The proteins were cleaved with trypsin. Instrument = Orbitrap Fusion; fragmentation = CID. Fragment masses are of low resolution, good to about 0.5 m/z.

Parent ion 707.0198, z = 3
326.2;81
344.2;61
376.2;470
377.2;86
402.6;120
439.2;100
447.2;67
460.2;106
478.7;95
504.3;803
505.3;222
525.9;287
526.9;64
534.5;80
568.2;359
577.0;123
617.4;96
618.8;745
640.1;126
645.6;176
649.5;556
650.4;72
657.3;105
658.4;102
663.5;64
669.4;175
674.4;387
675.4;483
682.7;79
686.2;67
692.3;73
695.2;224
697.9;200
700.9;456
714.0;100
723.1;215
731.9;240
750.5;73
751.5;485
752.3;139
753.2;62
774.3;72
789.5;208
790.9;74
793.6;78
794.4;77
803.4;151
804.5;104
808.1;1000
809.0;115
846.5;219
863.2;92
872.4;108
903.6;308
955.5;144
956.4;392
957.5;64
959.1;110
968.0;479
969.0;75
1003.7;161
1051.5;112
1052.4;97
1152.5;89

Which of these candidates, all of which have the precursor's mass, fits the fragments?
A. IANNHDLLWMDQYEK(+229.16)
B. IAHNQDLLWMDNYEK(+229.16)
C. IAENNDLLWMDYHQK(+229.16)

C
Per candidate, the matched b and y ions number 6 for A, 7 for B and 17 for C.

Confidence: firm, 99%
Peak annotations:
ion	m/z
y1	376.2
y1 iso1	377.2
y2	504.3
y2 iso1	505.3
y6++	525.9
y7++	618.8
b11-H2O++	649.5
b6	657.3
y8++	675.4
prec-H2O+++	700.9
y9++	731.9
y10++	789.5
b13++	808.1
y11++	846.5
b14++	872.4
y12++	903.6
y13++	968.0
y14++	1003.7
b9-H2O	1051.5